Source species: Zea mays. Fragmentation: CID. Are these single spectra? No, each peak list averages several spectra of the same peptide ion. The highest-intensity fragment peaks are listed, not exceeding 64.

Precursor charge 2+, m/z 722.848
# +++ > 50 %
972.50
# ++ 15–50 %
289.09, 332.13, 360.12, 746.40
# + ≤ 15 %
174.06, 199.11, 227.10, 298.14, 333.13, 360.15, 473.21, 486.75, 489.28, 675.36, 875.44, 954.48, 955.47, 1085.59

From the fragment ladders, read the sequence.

Taking the precursor at m/z 722.848 with its charge of 2+, we get a neutral mass of 1443.681 Da.

y series, read from the C-terminus, beginning at water plus a proton (19.018):
y(n) 489.28: +470.26 = unidentified residues
y(n) 675.36: +186.08 = W
y(n) 746.40: +71.04 = A
y(n) 875.44: +129.04 = E
y(n) 972.50: +97.06 = P
y(n) 1085.59: +113.09 = L/I
What remains between the final y ion and the whole peptide (MH+)? 359.10 = unidentified residues

b series read N-terminus first; origin at a proton (1.007):
b1 174.06: +173.05 = M with the terminal +42.01
b2 289.09: +115.03 = D
b3 360.12: +71.03 = A
b4 473.21: +113.09 = L/I

From these steps alone: [Acetyl]-MDALPEAW<470.26>. Read L as L or I.

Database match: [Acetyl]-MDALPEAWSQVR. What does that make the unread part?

Gap 470.26 -> SQVR (470.260)
Calculated mass 1443.682 Da; observed 1443.681 Da.

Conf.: 99%
Marked peaks: 489.28 (y4), 675.36 (y5), 746.40 (y6), 875.44 (y7), 972.50 (y8), 486.75 (y8²⁺), 1085.59 (y9), 174.06 (b1), 289.09 (b2), 360.12 (b3), 473.21 (b4), 954.48 (y8-H2O), 955.47 (y8-NH3), 332.13 (a3), 199.11 (int. PE-CO), 227.10 (int. PE), 298.14 (int. PEA)